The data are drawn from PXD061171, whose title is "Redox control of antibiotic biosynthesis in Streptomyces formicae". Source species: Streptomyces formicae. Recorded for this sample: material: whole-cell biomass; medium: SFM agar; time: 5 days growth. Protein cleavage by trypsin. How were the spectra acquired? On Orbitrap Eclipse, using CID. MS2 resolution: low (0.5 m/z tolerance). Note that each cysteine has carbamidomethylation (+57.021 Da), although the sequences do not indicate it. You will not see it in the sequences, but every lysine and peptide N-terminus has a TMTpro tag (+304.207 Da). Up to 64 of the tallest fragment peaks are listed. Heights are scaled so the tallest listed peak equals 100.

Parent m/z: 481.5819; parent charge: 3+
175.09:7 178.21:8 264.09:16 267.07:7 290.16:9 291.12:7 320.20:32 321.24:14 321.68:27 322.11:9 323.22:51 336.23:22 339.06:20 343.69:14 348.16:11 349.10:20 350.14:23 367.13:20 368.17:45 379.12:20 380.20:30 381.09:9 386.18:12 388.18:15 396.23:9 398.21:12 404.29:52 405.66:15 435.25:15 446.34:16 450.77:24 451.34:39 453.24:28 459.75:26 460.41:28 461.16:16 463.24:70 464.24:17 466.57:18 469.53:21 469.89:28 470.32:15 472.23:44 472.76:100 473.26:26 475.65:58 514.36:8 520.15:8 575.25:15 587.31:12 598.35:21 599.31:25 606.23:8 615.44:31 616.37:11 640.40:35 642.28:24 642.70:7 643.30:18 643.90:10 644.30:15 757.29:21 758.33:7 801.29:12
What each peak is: 175.09 y1; 264.09 y5++; 321.68 y6++; 379.12 y7++; 404.29 b1; 453.24 y4-NH3; 475.65 precursor-H2O+++; 520.15 y10++; 587.31 a3; 606.23 b9++; 615.44 b3; 616.37 b3 isotope; 642.28 y6; 757.29 y7; 758.33 y7 isotope; 801.29 b5
Hits: {"VPNADDGTHGR": "99%"}
Mods: only the fixed ones; Molecular formula: C53[13C]7H96N18[15N]2O21; Calculated monoisotopic mass: 1441.7234 Da; Precursor mass error: +0.3 ppm; Bonds covered: 7 of 10; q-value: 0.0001; Source protein: Cys-tRNA(Pro) deacylase YbaK (KY5_6389, A0A291QIQ3); Residues: 138-148; Precursor neutral mass: 1441.724 Da